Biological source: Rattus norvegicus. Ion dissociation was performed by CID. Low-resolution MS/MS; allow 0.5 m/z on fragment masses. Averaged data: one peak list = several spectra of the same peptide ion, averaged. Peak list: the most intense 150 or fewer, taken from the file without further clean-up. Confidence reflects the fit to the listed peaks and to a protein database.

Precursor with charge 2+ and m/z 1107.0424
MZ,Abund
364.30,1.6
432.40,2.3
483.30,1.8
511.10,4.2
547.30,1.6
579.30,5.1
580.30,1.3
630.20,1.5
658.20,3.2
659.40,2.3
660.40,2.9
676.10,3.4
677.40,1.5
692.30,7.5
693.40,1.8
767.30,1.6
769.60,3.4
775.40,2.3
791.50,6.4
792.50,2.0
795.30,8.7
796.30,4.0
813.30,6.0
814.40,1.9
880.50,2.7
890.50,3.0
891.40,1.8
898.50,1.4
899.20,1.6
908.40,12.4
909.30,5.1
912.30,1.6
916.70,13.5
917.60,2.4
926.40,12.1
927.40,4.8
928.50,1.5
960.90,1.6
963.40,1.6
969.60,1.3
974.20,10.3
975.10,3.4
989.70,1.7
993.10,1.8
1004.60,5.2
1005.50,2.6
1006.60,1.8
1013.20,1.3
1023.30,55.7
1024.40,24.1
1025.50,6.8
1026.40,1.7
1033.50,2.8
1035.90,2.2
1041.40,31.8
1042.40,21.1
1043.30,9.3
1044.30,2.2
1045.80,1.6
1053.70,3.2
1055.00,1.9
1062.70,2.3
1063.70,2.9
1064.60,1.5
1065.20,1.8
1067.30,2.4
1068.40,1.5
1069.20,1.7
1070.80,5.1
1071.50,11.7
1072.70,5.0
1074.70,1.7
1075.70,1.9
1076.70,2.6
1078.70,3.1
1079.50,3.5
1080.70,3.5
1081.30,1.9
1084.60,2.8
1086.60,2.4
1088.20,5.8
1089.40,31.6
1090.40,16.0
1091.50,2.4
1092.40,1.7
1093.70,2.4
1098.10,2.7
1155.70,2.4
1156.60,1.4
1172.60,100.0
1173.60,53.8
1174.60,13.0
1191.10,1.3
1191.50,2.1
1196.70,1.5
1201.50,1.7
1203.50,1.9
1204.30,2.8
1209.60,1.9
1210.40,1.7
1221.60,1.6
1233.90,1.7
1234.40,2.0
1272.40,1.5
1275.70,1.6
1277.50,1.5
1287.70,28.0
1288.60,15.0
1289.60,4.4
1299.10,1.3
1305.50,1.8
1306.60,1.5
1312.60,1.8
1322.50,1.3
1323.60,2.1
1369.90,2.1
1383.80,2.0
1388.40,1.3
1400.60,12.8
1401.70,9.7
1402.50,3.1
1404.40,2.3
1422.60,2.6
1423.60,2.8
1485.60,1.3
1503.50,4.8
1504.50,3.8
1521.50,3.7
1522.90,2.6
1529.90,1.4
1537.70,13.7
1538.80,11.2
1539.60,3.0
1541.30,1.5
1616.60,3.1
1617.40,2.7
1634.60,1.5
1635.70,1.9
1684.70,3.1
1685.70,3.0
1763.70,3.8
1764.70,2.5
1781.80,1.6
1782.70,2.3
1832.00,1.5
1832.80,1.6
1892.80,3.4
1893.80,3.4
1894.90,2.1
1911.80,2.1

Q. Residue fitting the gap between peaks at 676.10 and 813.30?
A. Here the gap is 137.20, a match for histidine (H) with its residue mass of 137.06.

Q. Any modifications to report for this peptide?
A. None to report.

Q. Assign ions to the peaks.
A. b_4-H2O 511.10, y_4 579.30, y_4+i 580.30, b_5-H2O 658.20, b_5 676.10, y_5 692.30, y_5+i 693.40, y_6 791.50, y_6+i 792.50, b_6-H2O 795.30, b_6-H2O+i 796.30, b_6 813.30, b_6+i 814.40, y_7 890.50, y_7+i 891.40, b_7-H2O 908.40, b_7-H2O+i 909.30, y_15²⁺ 916.70, b_7 926.40, b_7+i 927.40, y_16²⁺ 974.20, y_8 1004.60, y_8+i 1005.50, b_8-H2O 1023.30, b_8-H2O+i 1024.40, b_8 1041.40, b_8+i 1042.40, precursor-H2O²⁺ 1098.10, y_10 1172.60, y_10+i 1173.60, b_10-H2O 1191.50, y_11 1287.70, y_11+i 1288.60, b_11 1323.60, y_12 1400.60, y_12+i 1401.70, b_12 1422.60, b_12+i 1423.60, y_13 1537.70, y_13+i 1538.80, b_14-H2O 1616.60, b_14-H2O+i 1617.40, y_14 1684.70, y_14+i 1685.70, b_15-H2O 1763.70, b_16-H2O 1892.80

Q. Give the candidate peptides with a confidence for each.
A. EHDFFHLDPANVVLFEQR
Chance of being right: 99%

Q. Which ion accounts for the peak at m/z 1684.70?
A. At m/z 1684.70: y_14, corresponding to the last 14 residues (FHLDPANVVLFEQR), charge 1+.